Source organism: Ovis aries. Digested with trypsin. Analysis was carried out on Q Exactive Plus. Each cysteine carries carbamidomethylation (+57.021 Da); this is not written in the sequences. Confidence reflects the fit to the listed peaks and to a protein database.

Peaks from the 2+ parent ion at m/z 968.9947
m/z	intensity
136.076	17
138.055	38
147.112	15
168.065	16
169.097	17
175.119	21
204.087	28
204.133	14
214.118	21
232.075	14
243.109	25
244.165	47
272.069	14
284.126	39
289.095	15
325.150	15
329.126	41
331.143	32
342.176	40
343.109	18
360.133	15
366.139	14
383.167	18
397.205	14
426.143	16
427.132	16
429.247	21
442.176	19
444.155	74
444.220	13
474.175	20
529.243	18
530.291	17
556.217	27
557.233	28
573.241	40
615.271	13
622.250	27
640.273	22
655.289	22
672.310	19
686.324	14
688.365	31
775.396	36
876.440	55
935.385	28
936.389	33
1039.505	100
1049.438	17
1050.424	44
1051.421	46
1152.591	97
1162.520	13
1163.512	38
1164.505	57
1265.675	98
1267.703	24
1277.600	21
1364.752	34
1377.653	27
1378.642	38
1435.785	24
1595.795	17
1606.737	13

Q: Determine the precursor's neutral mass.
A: Taking the proton mass 1.00728 off the m/z and then multiplying by 2 gives 1935.975 Da.

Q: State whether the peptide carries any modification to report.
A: No modifications to list.

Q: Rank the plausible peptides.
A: VNQCAVIIYTSGTTGQPK
Conf.: firm

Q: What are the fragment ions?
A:
* 1039.505 = y10
* 1265.675 = y12
* 1152.591 = y11
* 876.440 = y9
* 244.165 = y2
* 573.241 = b5
* 342.176 = b3
* 775.396 = y8
* 1364.752 = y13
* 331.143 = internal CAV
* 688.365 = y7
* 556.217 = b5-NH3
* 243.109 = internal NQ
* 1435.785 = y14
* 655.289 = b6-NH3
* 214.118 = b2
* 429.247 = y4
* 474.175 = internal NQCA
* 672.310 = b6
* 136.076 = imm Y
* 530.291 = y5
* 1595.795 = y15
* 289.095 = internal QC
* 360.133 = internal QCA
* 325.150 = b3-NH3
* 147.112 = y1
* 232.075 = internal CA

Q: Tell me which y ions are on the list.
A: y1, y2, y4, y5, y7, y8, y9, y10, y11, y12, y13, y14 and y15.